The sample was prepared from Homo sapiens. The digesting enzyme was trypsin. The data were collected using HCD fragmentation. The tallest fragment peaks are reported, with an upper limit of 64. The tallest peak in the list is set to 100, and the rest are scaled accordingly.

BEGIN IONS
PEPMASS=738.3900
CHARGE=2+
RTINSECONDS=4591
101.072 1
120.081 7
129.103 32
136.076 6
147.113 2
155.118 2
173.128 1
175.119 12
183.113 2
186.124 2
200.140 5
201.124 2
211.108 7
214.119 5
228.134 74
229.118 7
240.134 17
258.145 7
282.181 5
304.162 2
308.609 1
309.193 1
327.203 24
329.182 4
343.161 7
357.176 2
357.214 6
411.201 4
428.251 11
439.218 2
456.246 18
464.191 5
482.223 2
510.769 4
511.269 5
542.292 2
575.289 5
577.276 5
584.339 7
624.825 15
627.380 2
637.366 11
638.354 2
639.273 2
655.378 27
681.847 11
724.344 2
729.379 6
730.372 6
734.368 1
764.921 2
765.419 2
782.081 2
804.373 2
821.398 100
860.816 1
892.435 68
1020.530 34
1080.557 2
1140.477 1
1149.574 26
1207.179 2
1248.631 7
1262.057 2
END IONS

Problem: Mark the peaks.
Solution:
821.398 y_6
228.134 b_2
892.435 y_7
1020.530 y_8
655.378 b_6
1149.574 y_9
327.203 b_3
456.246 b_4
240.134 internal-EK-H2O
624.825 y_10²⁺
175.119 y_1
681.847 y_11²⁺
428.251 a_4
637.366 b_6-H2O
258.145 internal-EK
343.161 internal-NVE
1248.631 y_10
229.118 internal-VE
120.081 imm F
584.339 b_5
211.108 b_2-NH3
729.379 parent-H2O²⁺
357.214 internal-VEK
464.191 y_3
577.276 y_4
575.289 y_9²⁺
511.269 y_8²⁺ 13C
214.119 internal-NV
200.140 a_2
329.182 internal-EKA
510.769 y_8²⁺
411.201 y_6²⁺
201.124 internal-VE-CO
304.162 y_2
724.344 y_5
804.373 y_6-NH3
186.124 internal-NV-CO
638.354 b_6-NH3
627.380 a_6
439.218 b_4-NH3
309.193 b_3-H2O

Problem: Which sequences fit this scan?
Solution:
  LNVEKAPFLC[Carbamidomethyl]ER (prob. 99%)

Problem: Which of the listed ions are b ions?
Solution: b2, b3, b4, b5 and b6.